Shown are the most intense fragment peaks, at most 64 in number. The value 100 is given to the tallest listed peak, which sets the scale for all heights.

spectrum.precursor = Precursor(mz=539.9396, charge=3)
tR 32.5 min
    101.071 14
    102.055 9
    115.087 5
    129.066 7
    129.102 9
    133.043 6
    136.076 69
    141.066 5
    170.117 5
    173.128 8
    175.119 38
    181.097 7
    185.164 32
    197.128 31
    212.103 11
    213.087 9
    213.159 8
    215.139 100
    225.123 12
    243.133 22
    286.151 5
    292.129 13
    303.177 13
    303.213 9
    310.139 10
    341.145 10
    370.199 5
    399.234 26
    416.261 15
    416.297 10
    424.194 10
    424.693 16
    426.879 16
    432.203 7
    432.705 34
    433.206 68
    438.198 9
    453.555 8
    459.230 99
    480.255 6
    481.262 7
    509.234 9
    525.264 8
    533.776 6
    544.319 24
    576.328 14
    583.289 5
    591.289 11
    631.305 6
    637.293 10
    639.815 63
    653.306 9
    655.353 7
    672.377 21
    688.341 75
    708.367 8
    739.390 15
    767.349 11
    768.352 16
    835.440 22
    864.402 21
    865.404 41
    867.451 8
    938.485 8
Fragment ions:
immonium Q: 101.07
a1: 102.06
immonium C(cam): 133.04
immonium Y: 136.08
y1: 175.12
internal PD: 213.09
a2: 215.14
b2-H2O: 225.12
b2: 243.13
internal QY: 292.13
y2: 303.21
internal PPD: 310.14
internal PDQ: 341.15
y5++: 370.20
y3: 416.30
y10+++: 426.88
internal PPDQ: 438.20
y11+++: 459.23
internal PPDQA: 509.23
y8-NH3++: 525.26
y8++: 533.78
y4: 576.33
y9++: 591.29
y10-NH3++: 631.31
internal PPDQAQ: 637.29
y10++: 639.82
y11++: 688.34
y5: 739.39
y6: 867.45
y7: 938.49
Call: ELPPDQAQYC(+57.02)IKR, probability 99%
Elemental formula: C70H112N20O22S; Monoisotopic mass: 1616.7981 Da; Precursor error: -0.7 ppm; Share of listed intensity explained: 57%; Bond coverage: 11 of 12; Protein: Alpha-actinin-2 (ACTN2, P35609); Protein positions: 853-865; Protein's organism: Homo sapiens; Measured neutral mass: 1616.797 Da; Order not fixed by the main ion series: E1-L2

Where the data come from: The sample was prepared from Homo sapiens. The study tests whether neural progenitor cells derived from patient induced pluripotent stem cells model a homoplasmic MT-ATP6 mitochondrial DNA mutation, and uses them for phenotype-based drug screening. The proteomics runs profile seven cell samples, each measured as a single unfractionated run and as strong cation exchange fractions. Conditions of this sample: method: strong cation exchange fractionation; extract: strong cation exchange peptide fraction; fraction: SCX fraction 4. The digest was prepared with trypsin. Precursor fragmentation: HCD.